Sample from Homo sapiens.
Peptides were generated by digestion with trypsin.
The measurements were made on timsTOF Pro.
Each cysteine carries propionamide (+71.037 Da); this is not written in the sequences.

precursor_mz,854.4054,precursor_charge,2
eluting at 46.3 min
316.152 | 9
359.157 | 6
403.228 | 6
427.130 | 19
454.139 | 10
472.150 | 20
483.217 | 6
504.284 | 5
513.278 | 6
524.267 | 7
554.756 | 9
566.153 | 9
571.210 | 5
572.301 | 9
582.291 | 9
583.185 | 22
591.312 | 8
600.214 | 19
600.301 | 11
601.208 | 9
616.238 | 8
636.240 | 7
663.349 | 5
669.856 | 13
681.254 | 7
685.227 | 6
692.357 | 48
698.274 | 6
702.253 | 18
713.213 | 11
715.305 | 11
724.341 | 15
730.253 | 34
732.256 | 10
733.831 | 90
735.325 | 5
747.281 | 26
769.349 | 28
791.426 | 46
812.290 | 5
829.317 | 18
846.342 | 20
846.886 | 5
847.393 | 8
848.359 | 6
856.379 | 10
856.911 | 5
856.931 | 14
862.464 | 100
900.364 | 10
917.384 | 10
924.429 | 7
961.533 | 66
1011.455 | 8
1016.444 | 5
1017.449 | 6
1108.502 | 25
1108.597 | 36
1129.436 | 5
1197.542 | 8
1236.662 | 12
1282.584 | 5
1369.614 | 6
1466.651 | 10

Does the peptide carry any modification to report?
Negative.

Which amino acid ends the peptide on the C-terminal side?
The residue is arginine (R).

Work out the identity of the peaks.
* 524.267 = y3 +YWR
* 724.341 = y5 +AE
* 924.429 = y7 +AE
* 1011.455 = y8 +S
* 1108.502 = y9 +P
* 554.756 = y9^2+
* 1282.584 = y11 +SS
* 1369.614 = y12 +S
* 1466.651 = y13 +P
* 733.831 = y13^2+
* 769.349 = y14^2+ +A
* 600.301 = b7
* 582.291 = b7-18
* 572.301 = a7
* 359.157 = internal-PSSS

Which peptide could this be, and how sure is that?
VAAPSSSPSAEAEYWR (confidence 99%)